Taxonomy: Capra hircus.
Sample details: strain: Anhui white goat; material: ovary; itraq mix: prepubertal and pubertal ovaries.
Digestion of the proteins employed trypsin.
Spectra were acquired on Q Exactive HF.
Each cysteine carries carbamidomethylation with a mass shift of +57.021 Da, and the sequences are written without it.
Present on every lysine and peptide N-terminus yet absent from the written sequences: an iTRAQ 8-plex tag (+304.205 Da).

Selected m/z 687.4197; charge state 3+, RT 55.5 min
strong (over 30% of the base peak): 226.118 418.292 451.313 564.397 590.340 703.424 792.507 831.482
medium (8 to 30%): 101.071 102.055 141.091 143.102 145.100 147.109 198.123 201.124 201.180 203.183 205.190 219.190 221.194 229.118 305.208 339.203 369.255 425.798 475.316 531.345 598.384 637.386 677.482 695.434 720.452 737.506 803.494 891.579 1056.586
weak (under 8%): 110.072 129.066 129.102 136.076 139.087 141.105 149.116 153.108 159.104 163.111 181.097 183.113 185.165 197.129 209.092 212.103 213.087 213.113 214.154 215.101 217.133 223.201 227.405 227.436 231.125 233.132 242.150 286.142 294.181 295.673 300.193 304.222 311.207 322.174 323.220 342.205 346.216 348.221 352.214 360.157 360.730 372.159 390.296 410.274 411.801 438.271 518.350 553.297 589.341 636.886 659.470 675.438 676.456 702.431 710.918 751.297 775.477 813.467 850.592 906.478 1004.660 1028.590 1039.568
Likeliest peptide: IGDLQPQIVN(+0.98)LLK (prob. 99%)
Elemental formula: C80[13C]14H162N22[15N]2O26
Calculated mass: 2059.2503 Da
Error: -6.3 ppm
Explained intensity: 60%
Bond coverage: 11 of 12
Residues the ladder does not order: P6-Q7
What each peak is:
- 831.482: b5
- 590.340: b3
- 226.118: internal QP
- 451.313: y1
- 418.292: b1
- 703.424: b4
- 564.397: y2
- 792.507: y4
- 305.208: tag ion
- 677.482: y3
- 339.203: internal LQP
- 101.071: Q immonium
- 198.123: internal QP-CO
- 1056.586: b7
- 201.124: internal DL-CO
- 891.579: y5
- 475.316: b2
- 229.118: internal DL
- 242.150: internal LQ
- 390.296: a1
- 1004.660: y6
- 813.467: b5-H2O
- 438.271: internal PQIV
- 1039.568: b7-NH3
- 659.470: y3-H2O
- 215.101: internal VN(+0.98)
- 1028.590: a7
- 775.477: y4-NH3
- 214.154: internal LQ-CO
- 553.297: internal PQIVN(+0.98)